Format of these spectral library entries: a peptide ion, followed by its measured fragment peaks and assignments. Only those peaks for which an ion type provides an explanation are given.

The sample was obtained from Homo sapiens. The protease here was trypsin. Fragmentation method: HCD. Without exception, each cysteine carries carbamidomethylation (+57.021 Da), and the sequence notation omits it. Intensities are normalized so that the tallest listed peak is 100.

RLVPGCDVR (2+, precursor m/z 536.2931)
112.088: 2 (immonium R-NH3)
155.082: 3 (int. PG)
157.109: 3 (y1-H2O)
158.093: 3 (y1-NH3)
175.119: 18 (y1)
253.166: 3 (b2-NH3)
254.150: 3 (int. VPG)
257.161: 4 (y2-NH3)
270.194: 1 (b2)
274.188: 100 (y2)
341.267: 3 (a3)
352.235: 2 (b3-NH3)
369.261: 7 (b3)
430.140: 5 (int. PGCD)
686.291: 2 (y6-NH3)
703.320: 8 (y6)
781.368: 7 (b7-NH3)
798.394: 69 (b7)
802.393: 3 (y7)
897.464: 2 (b8)
915.475: 4 (y8)
Assignment confidence: 0.99

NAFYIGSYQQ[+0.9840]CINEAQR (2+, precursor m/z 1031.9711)
186.087: 9 (b2)
277.154: 3 (int. YI)
283.143: 2 (int. FY-CO)
303.177: 7 (y2)
305.160: 7 (a3)
311.138: 8 (int. FY)
333.156: 53 (b3)
374.213: 8 (y3)
382.177: 3 (int. AFY)
496.218: 24 (b4)
503.255: 3 (y4)
609.306: 3 (b5)
617.300: 16 (y5)
649.294: 2 (b6-NH3)
730.378: 3 (y6)
784.359: 4 (y13²⁺)
890.415: 15 (y7)
1019.462: 23 (y8)
1130.489: 3 (y9-NH3)
1147.513: 19 (y9)
1310.574: 24 (y10)
1397.606: 21 (y11)
1436.621: 9 (y12-H2O)
1437.607: 8 (y12-NH3)
1454.633: 100 (y12)
1567.709: 33 (y13)
1730.771: 17 (y14)
Assignment confidence: 0.98

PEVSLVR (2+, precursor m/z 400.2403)
158.094: 2 (y1-NH3)
173.131: 4 (int. SL-CO)
175.121: 29 (y1)
183.115: 1 (int. SL-H2O)
199.110: 60 (a2)
201.125: 6 (int. SL)
227.105: 55 (b2)
257.164: 11 (y2-NH3)
274.190: 5 (y2)
282.184: 5 (int. VSL-H2O)
300.195: 5 (int. VSL)
326.174: 6 (b3)
370.251: 1 (y3-NH3)
387.274: 6 (y3)
391.239: 2 (precursor-H2O²⁺)
457.283: 1 (y4-NH3)
474.308: 44 (y4)
555.367: 2 (y5-H2O)
573.378: 100 (y5)
684.409: 10 (y6-H2O)
702.422: 70 (y6)
Assignment confidence: 0.99